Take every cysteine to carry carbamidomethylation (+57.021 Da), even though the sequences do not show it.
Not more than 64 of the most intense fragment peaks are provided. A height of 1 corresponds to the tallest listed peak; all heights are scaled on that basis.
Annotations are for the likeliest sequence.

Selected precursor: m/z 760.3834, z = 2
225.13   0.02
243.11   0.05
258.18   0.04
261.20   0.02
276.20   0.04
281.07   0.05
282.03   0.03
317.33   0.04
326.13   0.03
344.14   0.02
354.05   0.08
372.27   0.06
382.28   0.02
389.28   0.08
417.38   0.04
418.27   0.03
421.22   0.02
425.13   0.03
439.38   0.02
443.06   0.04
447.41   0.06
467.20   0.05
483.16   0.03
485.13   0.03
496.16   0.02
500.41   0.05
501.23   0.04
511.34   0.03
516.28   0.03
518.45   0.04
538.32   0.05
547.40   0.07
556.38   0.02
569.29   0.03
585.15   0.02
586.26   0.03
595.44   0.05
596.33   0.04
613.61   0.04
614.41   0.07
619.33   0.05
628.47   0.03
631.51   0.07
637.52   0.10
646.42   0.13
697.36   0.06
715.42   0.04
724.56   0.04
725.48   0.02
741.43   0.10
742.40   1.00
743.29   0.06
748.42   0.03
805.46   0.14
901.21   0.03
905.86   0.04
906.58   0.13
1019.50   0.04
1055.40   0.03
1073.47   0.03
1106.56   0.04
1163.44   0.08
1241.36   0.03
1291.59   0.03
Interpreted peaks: {"y2 +NK": 261.20, "y4 +SV": 447.41, "y5 +A": 518.45, "y6 +T": 619.33, "y7 +E": 748.42, "y8 +G": 805.46, "y9 +T": 906.58, "y10 +L": 1019.50, "y11 +S": 1106.56, "y12 +G": 1163.44, "y13 +Q": 1291.59, "y13(2+)": 646.42, "b6": 614.41, "b7 +T": 715.42, "b11": 1073.47, "y2-H2O": 243.11, "y5-H2O": 500.41, "y13-H2O(2+)": 637.52, "b5-H2O": 483.16, "b7-H2O": 697.36}
First choice: VEQGSLTGETASVNK
Reliability: confident, 99%
Mods: none | Calculated monoisotopic mass: 1518.7526 Da | Cleavages seen: 11 of 14 | Observed mass: 1518.752 Da | Order taken from the database: V1-E2, S12-V13, N14-K15

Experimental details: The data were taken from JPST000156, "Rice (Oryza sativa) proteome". The sample under study is from Oryza sativa. Experimental condition: material: undifferentiated cultured cells; extract: tryptic digest. The digestion used trypsin. Instrument of acquisition: LTQ Orbitrap. Fragment masses are of low resolution, good to about 0.5 m/z.